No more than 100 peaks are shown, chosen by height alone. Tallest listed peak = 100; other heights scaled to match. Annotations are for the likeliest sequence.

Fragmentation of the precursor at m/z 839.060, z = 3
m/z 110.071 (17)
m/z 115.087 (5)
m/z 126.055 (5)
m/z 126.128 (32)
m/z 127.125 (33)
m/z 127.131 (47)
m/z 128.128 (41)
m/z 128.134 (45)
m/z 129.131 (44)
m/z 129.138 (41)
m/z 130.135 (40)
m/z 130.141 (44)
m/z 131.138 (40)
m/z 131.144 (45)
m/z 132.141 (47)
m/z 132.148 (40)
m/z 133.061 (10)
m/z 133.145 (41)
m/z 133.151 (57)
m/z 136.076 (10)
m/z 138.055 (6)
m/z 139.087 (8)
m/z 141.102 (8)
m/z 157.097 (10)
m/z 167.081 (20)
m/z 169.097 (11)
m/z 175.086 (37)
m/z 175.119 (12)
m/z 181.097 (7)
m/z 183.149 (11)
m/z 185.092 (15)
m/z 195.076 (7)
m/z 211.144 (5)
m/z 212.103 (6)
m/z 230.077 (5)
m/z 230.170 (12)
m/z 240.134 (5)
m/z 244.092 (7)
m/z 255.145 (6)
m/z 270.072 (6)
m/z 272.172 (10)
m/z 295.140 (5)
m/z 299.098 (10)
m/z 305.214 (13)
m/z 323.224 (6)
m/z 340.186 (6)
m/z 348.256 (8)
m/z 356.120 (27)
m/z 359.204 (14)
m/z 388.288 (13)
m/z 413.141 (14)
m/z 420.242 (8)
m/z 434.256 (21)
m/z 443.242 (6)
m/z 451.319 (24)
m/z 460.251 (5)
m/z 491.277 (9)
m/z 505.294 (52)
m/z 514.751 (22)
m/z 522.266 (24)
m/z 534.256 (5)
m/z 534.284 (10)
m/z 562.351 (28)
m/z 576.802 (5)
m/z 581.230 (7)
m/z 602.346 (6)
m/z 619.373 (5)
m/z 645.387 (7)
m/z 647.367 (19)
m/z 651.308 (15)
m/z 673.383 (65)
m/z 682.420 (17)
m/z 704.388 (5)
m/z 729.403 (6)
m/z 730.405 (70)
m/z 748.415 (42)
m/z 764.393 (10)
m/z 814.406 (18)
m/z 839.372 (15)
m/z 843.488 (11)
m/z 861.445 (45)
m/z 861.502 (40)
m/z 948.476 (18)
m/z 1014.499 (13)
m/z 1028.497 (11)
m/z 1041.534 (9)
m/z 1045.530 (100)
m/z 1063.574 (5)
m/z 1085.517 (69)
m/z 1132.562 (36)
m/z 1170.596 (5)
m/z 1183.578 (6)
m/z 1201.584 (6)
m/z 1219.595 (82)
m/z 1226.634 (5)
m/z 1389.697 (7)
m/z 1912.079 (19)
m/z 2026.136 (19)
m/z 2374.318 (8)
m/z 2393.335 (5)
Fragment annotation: 175.119 -> y1, 272.172 -> y2, 359.204 -> y3, 522.266 -> y4, 651.308 -> y5, 764.393 -> y6, 861.445 -> y7, 948.476 -> y8, 1045.530 -> y9, 1132.562 -> y10, 1219.595 -> y11, 1389.697 -> y13, 434.256 -> b1, 505.294 -> b2, 602.346 -> b3, 673.383 -> b4, 730.405 -> b5, 255.145 -> y2-NH3, 514.751 -> y9-NH3++, 1201.584 -> y11-H2O, 1028.497 -> b9-H3PO4, 1085.517 -> b10-H3PO4, 645.387 -> a4, 141.102 -> AP-CO internal, 157.097 -> SP-CO internal, 167.081 -> SP-H2O internal, 169.097 -> AP internal, 183.149 -> PL-CO internal, 185.092 -> SP internal, 211.144 -> PL internal, 230.077 -> GDG internal, 240.134 -> APA internal, 340.186 -> PLE internal, 136.076 -> immonium Y, 305.214 -> intact tag, 126.128 -> reporter, 127.125 -> reporter, 127.131 -> reporter, 128.128 -> reporter, 128.134 -> reporter, 129.131 -> reporter, 129.138 -> reporter, 130.135 -> reporter, 130.141 -> reporter, 131.138 -> reporter, 131.144 -> reporter, 132.141 -> reporter, 132.148 -> reporter, 133.145 -> reporter, 133.151 -> reporter
Possible identities:
- (tmtpro)-EAPAGGS(ph)GDGLSSPSPLEYSPR [confident, 99%]
Formula: C98[13C]7H165N26[15N]2O41P | Monoisotopic mass: 2514.1600 Da | Bond coverage: 17 of 21 | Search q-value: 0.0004 | Order not fixed by the main ion series: G6-D9, G10-L11

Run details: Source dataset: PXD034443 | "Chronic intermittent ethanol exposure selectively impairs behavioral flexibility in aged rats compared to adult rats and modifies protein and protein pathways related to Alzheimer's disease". The sample derives from Rattus norvegicus. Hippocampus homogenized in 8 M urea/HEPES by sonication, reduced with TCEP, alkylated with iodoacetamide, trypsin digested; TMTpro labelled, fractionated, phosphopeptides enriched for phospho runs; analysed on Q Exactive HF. Sample conditions: material: hippocampus; time: aged (70 weeks old at start); extract: phosphopeptide enrichment; tmt mix: ethanol gavage and water gavage rats; fraction: 4. Peptides were generated by digestion with trypsin. Instrument | Q Exactive HF.